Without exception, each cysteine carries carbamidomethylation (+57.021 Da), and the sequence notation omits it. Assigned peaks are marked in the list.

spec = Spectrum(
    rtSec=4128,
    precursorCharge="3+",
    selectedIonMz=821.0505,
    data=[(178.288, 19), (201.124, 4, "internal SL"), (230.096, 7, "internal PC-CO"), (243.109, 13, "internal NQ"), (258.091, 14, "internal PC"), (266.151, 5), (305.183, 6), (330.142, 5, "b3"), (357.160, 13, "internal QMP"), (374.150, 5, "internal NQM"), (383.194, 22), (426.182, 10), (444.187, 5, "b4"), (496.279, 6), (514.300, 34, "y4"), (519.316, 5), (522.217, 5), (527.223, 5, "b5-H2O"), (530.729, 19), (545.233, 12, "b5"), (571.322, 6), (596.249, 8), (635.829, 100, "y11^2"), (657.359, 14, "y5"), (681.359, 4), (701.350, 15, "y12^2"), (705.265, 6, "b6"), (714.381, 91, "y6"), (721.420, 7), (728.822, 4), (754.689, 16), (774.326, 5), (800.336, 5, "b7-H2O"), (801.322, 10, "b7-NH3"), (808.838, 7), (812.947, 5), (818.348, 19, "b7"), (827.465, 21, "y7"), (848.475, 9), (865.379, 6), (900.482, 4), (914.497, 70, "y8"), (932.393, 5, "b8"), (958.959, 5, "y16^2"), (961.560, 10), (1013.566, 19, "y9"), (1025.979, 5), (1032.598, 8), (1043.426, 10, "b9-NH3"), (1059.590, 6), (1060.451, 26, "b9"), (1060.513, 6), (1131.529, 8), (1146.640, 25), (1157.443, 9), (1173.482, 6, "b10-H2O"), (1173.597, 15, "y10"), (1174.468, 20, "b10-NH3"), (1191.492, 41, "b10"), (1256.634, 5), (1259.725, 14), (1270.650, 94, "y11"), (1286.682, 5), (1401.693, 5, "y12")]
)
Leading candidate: SNQNTCINQMPCVSLGE[+14.0157]PVE[+14.0157]R
ID confidence: 85%
Modifications: methylation on E17 and methylation on E20
Formula: C99H165N31O36S3
Calculated monoisotopic mass: 2460.1196 Da
Intensity explained: 72%
From protein: DNA-directed RNA polymerase subunit beta (rpoB, P0A8V4)
Residues: 759-779
Measured neutral mass: 2460.130 Da
Residues the ladder does not order: S1-Q3, P18-R21

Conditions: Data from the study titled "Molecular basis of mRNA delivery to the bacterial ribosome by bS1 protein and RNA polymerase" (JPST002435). The specimen is from Escherichia coli. The sample: fraction: peptide SEC fraction 9. Digestion protease: trypsin. The instrument was Orbitrap Fusion Lumos, and the fragmentation method was HCD.